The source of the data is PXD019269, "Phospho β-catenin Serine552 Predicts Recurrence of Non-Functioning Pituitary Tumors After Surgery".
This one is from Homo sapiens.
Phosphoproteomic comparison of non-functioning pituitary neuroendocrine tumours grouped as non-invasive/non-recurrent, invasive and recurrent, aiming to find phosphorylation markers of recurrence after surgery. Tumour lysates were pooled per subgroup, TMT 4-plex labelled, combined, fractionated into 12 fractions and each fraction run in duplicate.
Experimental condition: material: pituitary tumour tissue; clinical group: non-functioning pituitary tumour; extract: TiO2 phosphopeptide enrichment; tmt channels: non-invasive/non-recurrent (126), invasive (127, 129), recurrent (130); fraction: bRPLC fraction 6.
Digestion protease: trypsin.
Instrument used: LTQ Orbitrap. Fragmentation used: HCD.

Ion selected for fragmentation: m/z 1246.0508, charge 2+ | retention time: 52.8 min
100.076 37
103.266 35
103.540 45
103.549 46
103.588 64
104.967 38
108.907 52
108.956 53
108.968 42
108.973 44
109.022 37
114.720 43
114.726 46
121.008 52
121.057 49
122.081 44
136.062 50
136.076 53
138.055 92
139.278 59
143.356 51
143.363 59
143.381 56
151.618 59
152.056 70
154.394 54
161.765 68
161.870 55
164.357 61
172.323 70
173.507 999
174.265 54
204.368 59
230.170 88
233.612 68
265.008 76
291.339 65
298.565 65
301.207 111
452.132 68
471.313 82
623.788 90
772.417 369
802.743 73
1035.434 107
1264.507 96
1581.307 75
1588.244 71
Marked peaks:
230.170	cleaved tag
301.207	b1+
471.313	b3+
772.417	b5+
1035.434	y11+
1264.507	y14+
Top hit: (+229.16)-ALGWDWGPDGGDSGEGSAGEGER
ID confidence: tentative
Runners-up: n/a